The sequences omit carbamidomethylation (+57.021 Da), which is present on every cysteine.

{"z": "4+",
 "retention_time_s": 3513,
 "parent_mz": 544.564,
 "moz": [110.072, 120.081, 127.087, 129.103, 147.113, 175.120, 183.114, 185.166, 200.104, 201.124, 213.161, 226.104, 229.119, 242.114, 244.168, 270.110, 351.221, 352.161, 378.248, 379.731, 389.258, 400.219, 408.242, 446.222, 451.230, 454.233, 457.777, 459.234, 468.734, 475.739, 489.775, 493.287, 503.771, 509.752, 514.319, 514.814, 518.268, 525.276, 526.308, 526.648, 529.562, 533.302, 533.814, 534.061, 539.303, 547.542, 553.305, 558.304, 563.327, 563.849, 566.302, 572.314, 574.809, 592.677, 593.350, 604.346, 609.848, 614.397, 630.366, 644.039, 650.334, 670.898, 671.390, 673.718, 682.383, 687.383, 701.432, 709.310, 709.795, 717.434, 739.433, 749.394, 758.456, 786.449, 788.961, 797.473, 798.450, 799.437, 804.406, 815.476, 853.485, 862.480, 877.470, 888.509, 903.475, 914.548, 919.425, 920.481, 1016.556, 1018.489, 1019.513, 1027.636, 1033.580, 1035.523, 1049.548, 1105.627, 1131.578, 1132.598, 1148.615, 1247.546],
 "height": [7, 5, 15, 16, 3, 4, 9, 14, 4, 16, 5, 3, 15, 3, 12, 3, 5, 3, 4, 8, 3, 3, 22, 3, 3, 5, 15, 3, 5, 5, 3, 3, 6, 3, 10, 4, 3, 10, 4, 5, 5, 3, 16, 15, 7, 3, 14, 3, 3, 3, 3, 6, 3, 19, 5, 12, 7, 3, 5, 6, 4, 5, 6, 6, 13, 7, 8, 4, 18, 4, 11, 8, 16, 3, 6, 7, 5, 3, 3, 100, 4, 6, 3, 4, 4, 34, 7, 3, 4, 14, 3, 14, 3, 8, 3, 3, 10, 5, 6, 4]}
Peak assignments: Imm-H at 110.072, y1-18 at 129.103, y1 at 147.113, int. VL-28 at 185.166, int. AQ at 200.104, a2 at 201.124, int. VL at 213.161, b2 at 229.119, y2 at 244.168, y6(2+) at 351.221, int. VHD at 352.161, y7(2+) at 379.731, b3 at 400.219, y8(2+) at 408.242, int. VHDV at 451.230, b4-17 at 454.233, y9(2+) at 457.777, b8(2+) at 475.739, y14(3+) at 493.287, y10(2+) at 514.319, b9(2+) at 525.276, y15(3+) at 526.308, y11(2+) at 563.849, b10-17(2+) at 566.302, b10(2+) at 574.809, y17(3+) at 592.677, y5 at 614.397, y13(2+) at 670.898, y6 at 701.432, y14(2+) at 739.433, y7 at 758.456, y15(2+) at 788.961, y8-18 at 797.473, y8-17 at 798.450, y8 at 815.476, y17(2+) at 888.509, y9 at 914.548, y10 at 1027.636, b9 at 1049.548, b10-17 at 1131.578, b10 at 1148.615
Potential peptides:
  LDK[+43.0058]AQVHDVVLVGGSTRIPK (0.90)
Formula: C95H163N29O29 | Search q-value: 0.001 | From protein: Heat shock cognate 71 kDa protein-like (LOC110089618, A0A6J0VCT5) | Taxon: Pogona vitticeps | Observed mass: 2174.227 Da | Order not fixed by the main ion series: L1-D2, A4-Q5, T16-I18

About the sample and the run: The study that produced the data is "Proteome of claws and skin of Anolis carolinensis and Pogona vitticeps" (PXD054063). Organisms in this study: Anolis carolinensis and Pogona vitticeps. The study tests whether genes linked to claws (hair keratin homologs and epidermal differentiation complex genes EDYM1 and EDCCs) are expressed as proteins in lizard claws. Claws or claw-bearing toes and skin of the green anole and bearded dragon were compared by shotgun proteomics. Conditions of this sample: material: back skin. enzyme=trypsin. Recorded with HCD fragmentation (instrument: Orbitrap Exploris 480).